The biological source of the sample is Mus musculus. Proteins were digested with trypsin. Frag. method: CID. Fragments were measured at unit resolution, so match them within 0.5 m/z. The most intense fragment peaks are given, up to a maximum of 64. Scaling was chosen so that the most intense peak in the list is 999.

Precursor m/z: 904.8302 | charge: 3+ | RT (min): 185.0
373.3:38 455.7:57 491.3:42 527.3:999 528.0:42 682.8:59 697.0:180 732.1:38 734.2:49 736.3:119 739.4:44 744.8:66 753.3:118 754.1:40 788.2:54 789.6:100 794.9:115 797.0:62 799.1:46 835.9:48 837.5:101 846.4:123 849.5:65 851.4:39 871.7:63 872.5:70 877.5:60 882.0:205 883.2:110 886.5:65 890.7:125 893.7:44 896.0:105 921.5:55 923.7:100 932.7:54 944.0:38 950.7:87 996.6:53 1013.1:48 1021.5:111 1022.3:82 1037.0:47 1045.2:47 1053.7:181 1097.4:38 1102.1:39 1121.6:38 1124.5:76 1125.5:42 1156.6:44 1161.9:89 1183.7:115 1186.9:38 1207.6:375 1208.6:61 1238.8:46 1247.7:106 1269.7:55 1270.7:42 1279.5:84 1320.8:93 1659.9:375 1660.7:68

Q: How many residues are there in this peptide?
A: Residues: 20.

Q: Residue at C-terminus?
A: Arginine, written R.

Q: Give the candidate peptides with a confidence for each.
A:
  (tmt)-FK(tmt)GFDPNQISVATLLFEGDR, probability 0.99

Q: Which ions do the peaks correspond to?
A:
736.3 → y6
849.5 → y7
950.7 → y8
1021.5 → y9
1207.6 → y11
1320.8 → y12
1659.9 → y15
1053.7 → b5
527.3 → b5++
697.0 → b8++
753.3 → b9++
797.0 → b10++
846.4 → b11++
882.0 → b12++
932.7 → b13++
1183.7 → b17++
1269.7 → b19++
921.5 → b4-NH3
1247.7 → b7-NH3
837.5 → b11-H2O++
923.7 → b13-H2O++
1208.6 → y11 isotope
1660.7 → y15 isotope

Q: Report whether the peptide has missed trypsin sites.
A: 1, C-terminal to K2.

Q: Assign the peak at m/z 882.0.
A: Ion: b12++. m/z: 882.0. Corresponds to the first 12 residues (FKGFDPNQISVA), charge 2+.

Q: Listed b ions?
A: b5, b8, b9, b10, b11, b12, b13, b17 and b19.